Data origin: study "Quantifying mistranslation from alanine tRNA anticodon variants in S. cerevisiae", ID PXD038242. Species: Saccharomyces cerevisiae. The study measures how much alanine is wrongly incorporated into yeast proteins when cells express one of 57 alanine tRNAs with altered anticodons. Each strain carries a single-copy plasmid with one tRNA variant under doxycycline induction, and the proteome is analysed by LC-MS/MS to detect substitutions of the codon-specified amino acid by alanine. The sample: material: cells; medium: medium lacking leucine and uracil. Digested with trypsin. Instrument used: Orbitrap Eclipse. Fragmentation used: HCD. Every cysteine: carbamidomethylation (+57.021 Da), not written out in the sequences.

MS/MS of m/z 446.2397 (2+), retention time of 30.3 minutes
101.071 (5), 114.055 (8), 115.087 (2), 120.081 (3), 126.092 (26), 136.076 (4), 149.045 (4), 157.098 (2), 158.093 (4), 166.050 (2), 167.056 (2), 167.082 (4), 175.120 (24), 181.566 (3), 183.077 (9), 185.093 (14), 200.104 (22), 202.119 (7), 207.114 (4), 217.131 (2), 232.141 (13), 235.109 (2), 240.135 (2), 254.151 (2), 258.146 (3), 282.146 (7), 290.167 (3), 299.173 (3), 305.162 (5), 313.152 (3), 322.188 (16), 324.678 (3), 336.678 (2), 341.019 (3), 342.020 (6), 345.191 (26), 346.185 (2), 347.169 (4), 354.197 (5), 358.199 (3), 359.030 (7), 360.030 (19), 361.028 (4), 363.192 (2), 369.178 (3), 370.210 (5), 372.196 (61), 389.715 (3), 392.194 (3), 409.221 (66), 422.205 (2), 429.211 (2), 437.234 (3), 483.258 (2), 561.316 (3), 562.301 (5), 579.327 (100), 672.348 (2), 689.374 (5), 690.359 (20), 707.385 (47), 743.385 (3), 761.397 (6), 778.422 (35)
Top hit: (+42.01)-AAQK(+42.01)SFR
How sure: 99%
Other contenders: n/a
Elemental formula: C39H62N12O12
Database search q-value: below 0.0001
From protein: Large ribosomal subunit protein eL39 (RPL39, P04650)
Organism: Saccharomyces cerevisiae
Residues the ladder does not order: none
Peak assignments: y1 (175.120), y2 (322.188), y3 (409.221), y4 (579.327), y4++ (290.167), y5 (707.385), y5++ (354.197), y6 (778.422), y6++ (389.715), b1 (114.055), b2 (185.093), b3 (313.152), b4 (483.258), y1-NH3 (158.093), y2-NH3 (305.162), y3-NH3 (392.194), y4-H2O (561.316), y4-NH3 (562.301), y5-H2O (689.374), y5-NH3 (690.359), y5-H2O++ (345.191), y6-NH3 (761.397), b2-H2O (167.082), a2 (157.098), precursor-H2O++ (437.234), int AQ (200.104), int SF-CO (207.114), int SF (235.109), int K(+42.01)S-H2O (240.135), int K(+42.01)S (258.146), int QK(+42.01) (299.173), int AQK(+42.01) (370.210), imm Q (101.071), imm F (120.081), imm K(ac)-NH3 (126.092)